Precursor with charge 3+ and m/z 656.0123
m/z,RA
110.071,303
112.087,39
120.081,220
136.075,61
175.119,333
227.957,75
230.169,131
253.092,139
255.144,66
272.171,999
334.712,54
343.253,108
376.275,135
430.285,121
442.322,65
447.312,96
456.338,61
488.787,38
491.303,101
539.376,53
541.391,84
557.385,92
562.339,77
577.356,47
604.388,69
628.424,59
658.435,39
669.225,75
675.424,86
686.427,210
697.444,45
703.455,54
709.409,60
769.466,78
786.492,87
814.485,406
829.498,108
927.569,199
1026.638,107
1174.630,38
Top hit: [TMT6plex]-LITEQIVHDWDDPR - 99%
Modified residues: a TMT 6/10/11-plex tag on the N-terminus; Calculated monoisotopic mass: 1965.0159 Da; Backbone bonds with an ion: 9 of 13; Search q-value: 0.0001; Neutral mass: 1965.015 Da
Explained peaks:
m/z 110.071: imm. H
m/z 112.087: imm. R-NH3
m/z 175.119: y1
m/z 230.169: intact tag
m/z 253.092: internal HD
m/z 255.144: y2-NH3
m/z 272.171: y2
m/z 343.253: b1
m/z 456.338: b2
m/z 539.376: b3-H2O
m/z 557.385: b3
m/z 658.435: a4
m/z 686.427: b4
m/z 786.492: a5
m/z 814.485: b5
m/z 927.569: b6
m/z 1026.638: b7

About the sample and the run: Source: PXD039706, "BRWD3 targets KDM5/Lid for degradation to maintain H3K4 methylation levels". The origin of the sample is Drosophila melanogaster. Recorded for this sample: material: embryos; time: 18-24 h after egg laying; extract: anti-HA immunoprecipitation; mixed conditions: BRWD3-HA IP and Oregon-R control IP, 3 replicates each. enzyme=trypsin. Instrument: Orbitrap Fusion; fragmentation: HCD.